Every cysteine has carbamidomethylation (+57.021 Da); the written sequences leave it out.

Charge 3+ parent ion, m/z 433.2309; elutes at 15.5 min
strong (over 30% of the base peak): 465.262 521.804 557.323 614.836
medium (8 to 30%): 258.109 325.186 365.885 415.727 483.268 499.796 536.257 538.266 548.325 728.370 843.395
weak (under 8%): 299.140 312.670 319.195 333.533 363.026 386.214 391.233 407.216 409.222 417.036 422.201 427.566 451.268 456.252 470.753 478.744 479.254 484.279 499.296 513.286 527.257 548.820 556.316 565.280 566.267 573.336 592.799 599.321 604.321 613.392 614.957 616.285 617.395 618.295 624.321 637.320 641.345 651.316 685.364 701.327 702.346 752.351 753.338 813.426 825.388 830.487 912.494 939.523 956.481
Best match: LIDLDSQGHATK
ID confidence: 90%
Mods: none; Monoisotopic mass: 1296.6674 Da; Precursor mass error: +2.7 ppm; Protein match: Cell division protein PomZ (pomZ, Q1DEM0); Taxon: Myxococcus xanthus; Observed mass: 1296.671 Da
Annotation: 319.195 is y3; 422.201 is y8^2; 456.252 is y4; 478.744 is y9^2; 527.257 is y10-H2O^2; 536.257 is y10^2; 592.799 is y11^2; 641.345 is y6; 728.370 is y7; 825.388 is b8-NH3; 843.395 is y8; 956.481 is y9

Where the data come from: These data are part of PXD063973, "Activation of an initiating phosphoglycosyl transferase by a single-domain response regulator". The biological material was derived from Myxococcus xanthus DK 1622. Digestion of the proteins employed trypsin. MS2 spectra: HCD, acquired on Orbitrap Exploris 480.